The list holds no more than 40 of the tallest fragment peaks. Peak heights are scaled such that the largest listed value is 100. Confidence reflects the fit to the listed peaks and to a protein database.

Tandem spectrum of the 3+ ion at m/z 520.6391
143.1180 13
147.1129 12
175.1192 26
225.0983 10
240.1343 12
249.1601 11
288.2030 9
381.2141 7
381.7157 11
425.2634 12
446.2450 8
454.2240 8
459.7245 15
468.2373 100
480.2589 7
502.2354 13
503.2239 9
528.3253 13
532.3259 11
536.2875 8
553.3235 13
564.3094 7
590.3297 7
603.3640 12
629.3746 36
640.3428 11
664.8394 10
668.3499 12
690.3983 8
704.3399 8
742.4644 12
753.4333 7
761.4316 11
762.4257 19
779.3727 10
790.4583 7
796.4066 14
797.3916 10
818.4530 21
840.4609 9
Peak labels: {"175.12": "y1 +R", "528.33": "y4 +AK(cam)P", "629.37": "y5 +T", "742.46": "y6 +I", "532.33": "b4", "603.36": "b5 +A", "690.40": "b6 +S", "818.45": "b7 +Q", "790.46": "a7"}
Leading candidate: RVIYASQITAK(cam)PR
ID confidence: more likely than not, 70%
Measured neutral mass: 1558.895 Da

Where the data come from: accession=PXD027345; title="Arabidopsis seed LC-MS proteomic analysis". The sample under study is from Arabidopsis thaliana. Recorded for this sample: strain: Columbia-0; material: germinating seeds; genotype: wild type; extract: total protein, chloroform/methanol precipitation, tryptic digest. enzyme=trypsin. The spectra come from Q Exactive HF, and fragmentation was by HCD.